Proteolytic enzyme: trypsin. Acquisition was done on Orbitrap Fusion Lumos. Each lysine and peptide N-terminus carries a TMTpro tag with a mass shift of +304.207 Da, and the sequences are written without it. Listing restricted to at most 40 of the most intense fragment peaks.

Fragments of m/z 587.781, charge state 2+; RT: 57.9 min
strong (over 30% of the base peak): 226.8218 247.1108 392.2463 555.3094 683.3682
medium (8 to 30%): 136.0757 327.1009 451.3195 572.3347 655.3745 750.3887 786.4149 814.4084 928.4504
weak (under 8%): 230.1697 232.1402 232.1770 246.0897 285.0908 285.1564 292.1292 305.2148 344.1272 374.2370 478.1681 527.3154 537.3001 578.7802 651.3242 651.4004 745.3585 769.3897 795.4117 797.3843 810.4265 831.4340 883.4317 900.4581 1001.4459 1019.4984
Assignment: SYQMNPM, probability 0.95
Share of listed intensity explained: 71%; Specificity: one end was not made by the enzyme
Fragment assignments:
y2: 247.1108
b1: 392.2463
b2: 555.3094
b3: 683.3682
b4: 814.4084
b5: 928.4504
y3-NH3: 344.1272
b2-H2O: 537.3001
b4-NH3: 797.3843
a2: 527.3154
a3: 655.3745
a4: 786.4149
a5: 900.4581
precursor-H2O^2: 578.7802
internal MN: 246.0897
internal YQ: 292.1292
Y immonium: 136.0757
tag ion: 305.2148